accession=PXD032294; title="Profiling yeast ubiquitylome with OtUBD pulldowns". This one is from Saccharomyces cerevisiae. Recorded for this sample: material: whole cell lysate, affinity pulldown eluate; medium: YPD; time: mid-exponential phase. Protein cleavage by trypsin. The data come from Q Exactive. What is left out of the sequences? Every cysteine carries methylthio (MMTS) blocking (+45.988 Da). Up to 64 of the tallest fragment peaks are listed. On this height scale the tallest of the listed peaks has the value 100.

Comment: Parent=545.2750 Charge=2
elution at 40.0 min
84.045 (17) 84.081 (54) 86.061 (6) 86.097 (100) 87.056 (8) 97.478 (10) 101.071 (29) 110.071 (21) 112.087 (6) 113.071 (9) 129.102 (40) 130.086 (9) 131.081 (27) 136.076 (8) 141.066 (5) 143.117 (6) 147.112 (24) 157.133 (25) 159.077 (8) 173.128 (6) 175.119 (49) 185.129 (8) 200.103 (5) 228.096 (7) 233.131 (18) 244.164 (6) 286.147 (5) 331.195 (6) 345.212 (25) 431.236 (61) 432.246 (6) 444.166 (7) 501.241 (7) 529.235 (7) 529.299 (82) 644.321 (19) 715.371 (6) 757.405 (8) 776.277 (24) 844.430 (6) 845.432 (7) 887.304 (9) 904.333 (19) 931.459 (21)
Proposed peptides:
1. GTSSLDPSPTK, 0.99
Precursor error: +0.4 ppm | Bond coverage: 8 of 10 | Protein's organism: Saccharomyces cerevisiae | Neutral mass: 1088.535 Da
Fragment annotation: 86.097 (immonium L/I); 529.299 (y5); 84.081 (immonium K-NH3); 129.102 (y1-H2O); 131.081 (a2); 345.212 (y3); 147.112 (y1); 931.459 (y9); 644.321 (y6); 130.086 (y1-NH3); 757.405 (y7); 159.077 (b2); 228.096 (b3-H2O); 432.246 (y4); 844.430 (y8); 141.066 (b2-H2O)